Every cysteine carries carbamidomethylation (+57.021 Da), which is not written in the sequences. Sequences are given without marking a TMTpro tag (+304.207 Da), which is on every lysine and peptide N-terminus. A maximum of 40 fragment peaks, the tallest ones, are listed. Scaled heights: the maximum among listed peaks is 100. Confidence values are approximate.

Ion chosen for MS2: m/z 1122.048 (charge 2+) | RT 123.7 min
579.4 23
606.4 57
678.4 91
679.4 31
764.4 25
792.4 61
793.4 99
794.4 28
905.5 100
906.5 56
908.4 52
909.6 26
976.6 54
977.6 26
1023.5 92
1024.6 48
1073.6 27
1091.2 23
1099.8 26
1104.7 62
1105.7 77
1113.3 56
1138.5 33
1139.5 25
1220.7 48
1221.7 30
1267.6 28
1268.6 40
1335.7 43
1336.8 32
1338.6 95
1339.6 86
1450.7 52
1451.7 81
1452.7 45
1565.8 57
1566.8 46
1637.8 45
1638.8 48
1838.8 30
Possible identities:
1) TAEWIAEDDDDVFVASR - 99%
Modified residues: only the fixed ones
Theoretical neutral mass: 2242.0714 Da
Intensity explained: 90%
Order not shown by the fragments: T1-E3, F13-R17
Ions assigned: 579.4 (y5) | 606.4 (b3) | 678.4 (y6) | 679.4 (y6 M+1) | 764.4 (a4) | 792.4 (b4) | 793.4 (y7) | 794.4 (y7 M+1) | 905.5 (b5) | 906.5 (b5 M+1) | 908.4 (y8) | 909.6 (y8 M+1) | 976.6 (b6) | 977.6 (b6 M+1) | 1023.5 (y9) | 1024.6 (y9 M+1) | 1105.7 (b7) | 1113.3 (p-H2O^2+) | 1138.5 (y10) | 1139.5 (y10 M+1) | 1220.7 (b8) | 1221.7 (b8 M+1) | 1267.6 (y11) | 1335.7 (b9) | 1336.8 (b9 M+1) | 1338.6 (y12) | 1339.6 (y12 M+1) | 1450.7 (b10) | 1451.7 (y13) | 1452.7 (y13 M+1) | 1565.8 (b11) | 1566.8 (b11 M+1) | 1637.8 (y14) | 1638.8 (y14 M+1)

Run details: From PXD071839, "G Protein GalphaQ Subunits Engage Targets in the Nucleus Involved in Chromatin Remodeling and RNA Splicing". The biological source of the sample is Homo sapiens. Digestion enzyme: trypsin. The mass spectrometer used was Orbitrap Fusion, with CID as the fragmentation method. Fragments were measured at unit resolution, so match them within 0.5 m/z.